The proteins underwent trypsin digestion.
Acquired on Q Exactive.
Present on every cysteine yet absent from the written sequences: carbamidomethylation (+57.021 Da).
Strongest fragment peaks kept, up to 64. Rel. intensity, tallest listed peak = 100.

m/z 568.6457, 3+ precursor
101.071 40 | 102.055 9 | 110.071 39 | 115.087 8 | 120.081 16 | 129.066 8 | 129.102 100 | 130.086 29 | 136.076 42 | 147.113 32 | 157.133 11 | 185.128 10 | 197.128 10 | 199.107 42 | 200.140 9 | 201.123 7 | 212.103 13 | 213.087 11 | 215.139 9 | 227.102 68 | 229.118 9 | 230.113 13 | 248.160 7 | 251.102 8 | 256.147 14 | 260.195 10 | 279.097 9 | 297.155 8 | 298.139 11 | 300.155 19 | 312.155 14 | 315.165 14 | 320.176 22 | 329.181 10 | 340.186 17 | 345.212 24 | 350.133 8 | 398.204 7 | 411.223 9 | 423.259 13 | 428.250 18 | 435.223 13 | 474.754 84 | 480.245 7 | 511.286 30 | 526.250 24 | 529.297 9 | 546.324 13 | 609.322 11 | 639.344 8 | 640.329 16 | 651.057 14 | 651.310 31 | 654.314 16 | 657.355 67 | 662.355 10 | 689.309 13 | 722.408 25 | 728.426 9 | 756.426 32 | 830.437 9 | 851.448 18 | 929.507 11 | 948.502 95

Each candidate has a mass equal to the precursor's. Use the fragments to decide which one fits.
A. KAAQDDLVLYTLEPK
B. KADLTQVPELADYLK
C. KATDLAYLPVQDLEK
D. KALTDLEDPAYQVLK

The answer is KADLTQVPELADYLK, option B.

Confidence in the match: 99%
Ions assigned: 147.113 [y1] | 260.195 [y2] | 423.259 [y3] | 609.322 [y5] | 722.408 [y6] | 851.448 [y7] | 948.502 [y8] | 474.754 [y8++] | 200.140 [b2] | 315.165 [b3] | 428.250 [b4] | 529.297 [b5] | 657.355 [b6] | 329.181 [b6++] | 756.426 [b7] | 129.102 [y1-H2O] | 130.086 [y1-NH3] | 297.155 [b3-H2O] | 298.139 [b3-NH3] | 411.223 [b4-NH3] | 511.286 [b5-H2O] | 256.147 [b5-H2O++] | 639.344 [b6-H2O] | 640.329 [b6-NH3] | 320.176 [b6-H2O++] | 728.426 [a7] | 157.133 [int(LA-CO)] | 185.128 [int(LA)] | 197.128 [int(VP)] | 199.107 [int(PE-CO)] | 201.123 [int(DL-CO)] | 212.103 [int(TQ-H2O)] | 215.139 [int(LT)] | 227.102 [int(PE)] | 229.118 [int(DL)] | 230.113 [int(TQ)] | 251.102 [int(DY-CO)] | 279.097 [int(DY)] | 300.155 [int(ADL)] | 340.186 [int(PEL)] | 350.133 [int(ADY)] | 526.250 [int(PELAD)] | 689.309 [int(PELADY)] | 101.071 [imm(Q)] | 102.055 [imm(E)] | 136.076 [imm(Y)]